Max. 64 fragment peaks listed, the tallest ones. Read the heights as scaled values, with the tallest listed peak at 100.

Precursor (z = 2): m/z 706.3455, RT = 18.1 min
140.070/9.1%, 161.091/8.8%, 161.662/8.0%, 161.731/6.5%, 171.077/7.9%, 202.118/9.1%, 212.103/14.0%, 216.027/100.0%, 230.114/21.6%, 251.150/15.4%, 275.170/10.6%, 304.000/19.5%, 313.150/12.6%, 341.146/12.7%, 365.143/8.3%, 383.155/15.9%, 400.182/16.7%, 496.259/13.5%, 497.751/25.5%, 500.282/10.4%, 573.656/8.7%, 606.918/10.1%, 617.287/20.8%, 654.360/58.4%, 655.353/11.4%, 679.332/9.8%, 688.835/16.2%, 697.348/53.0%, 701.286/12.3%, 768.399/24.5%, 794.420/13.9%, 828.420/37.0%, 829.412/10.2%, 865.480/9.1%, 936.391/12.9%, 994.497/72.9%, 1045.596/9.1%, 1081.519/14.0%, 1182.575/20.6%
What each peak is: {"y10+": 994.497, "y7+": 654.360, "p-H2O++": 697.348, "y10++": 497.751, "y8+": 768.399, "b2+": 230.114, "y12+": 1182.575, "b4-H2O+": 400.182, "y11+": 1081.519, "b2-H2O+": 212.103, "int(PEN)": 341.146, "b3-H2O+": 313.150, "y3+": 275.170, "y5+": 500.282, "a2+": 202.118}
Ranking:
* QTTSPENPGPQGAK | confident
Theoretical neutral mass: 1410.6739 Da | Organism: Bos taurus | Order not shown by the fragments: Q1-T2, P5-E6, P8-G9, P10-Q11, G12-K14

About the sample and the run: Organism of origin: Bos taurus. Experimental condition: material: testes parenchyma. Protease: trypsin. These are HCD spectra acquired on Q Exactive.